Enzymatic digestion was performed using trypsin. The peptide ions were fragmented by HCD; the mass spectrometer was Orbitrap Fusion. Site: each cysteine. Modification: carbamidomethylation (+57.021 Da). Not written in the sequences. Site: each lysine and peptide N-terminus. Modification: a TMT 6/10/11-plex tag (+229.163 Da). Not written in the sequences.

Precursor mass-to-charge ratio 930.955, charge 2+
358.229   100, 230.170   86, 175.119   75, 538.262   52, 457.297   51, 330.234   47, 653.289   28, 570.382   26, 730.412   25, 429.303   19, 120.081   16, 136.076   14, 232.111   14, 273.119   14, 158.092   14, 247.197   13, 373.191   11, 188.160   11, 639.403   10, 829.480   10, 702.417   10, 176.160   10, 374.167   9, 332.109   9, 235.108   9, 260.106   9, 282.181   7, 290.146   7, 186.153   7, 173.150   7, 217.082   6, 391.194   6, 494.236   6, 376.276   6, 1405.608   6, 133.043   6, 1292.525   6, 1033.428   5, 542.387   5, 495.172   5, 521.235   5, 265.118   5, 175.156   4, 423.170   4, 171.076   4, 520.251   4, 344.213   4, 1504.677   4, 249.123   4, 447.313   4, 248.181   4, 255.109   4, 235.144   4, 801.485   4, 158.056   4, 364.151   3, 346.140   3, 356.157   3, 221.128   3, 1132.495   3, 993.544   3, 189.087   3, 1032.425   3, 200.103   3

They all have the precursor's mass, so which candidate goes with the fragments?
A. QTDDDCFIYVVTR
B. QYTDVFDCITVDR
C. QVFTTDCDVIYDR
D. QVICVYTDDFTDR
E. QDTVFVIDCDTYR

Choice D, QVICVYTDDFTDR. Matched b and y ions stand at 2 for A, 3 for B, 4 for C, 11 for D and 3 for E.

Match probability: 99%
What each peak is:
175.119	y1
290.146	y2
391.194	y3
538.262	y4
653.289	y5
1032.425	y8
358.229	b1
457.297	b2
570.382	b3
730.412	b4
829.480	b5
158.092	y1-NH3
273.119	y2-NH3
374.167	y3-NH3
520.251	y4-H2O
521.235	y4-NH3
330.234	a1
429.303	a2
542.387	a3
702.417	a4
801.485	a5
189.087	TD-CO internal
217.082	TD internal
221.128	FT-CO internal
232.111	CV-CO internal
249.123	FT internal
260.106	CV internal
265.118	YT internal
332.109	TDD internal
346.140	DFT-H2O internal
364.151	DFT internal
373.191	VIC internal
423.170	CVY internal
495.172	YTDD internal
120.081	Imm-F
133.043	Imm-C(cam)
136.076	Imm-Y
230.170	cleaved tag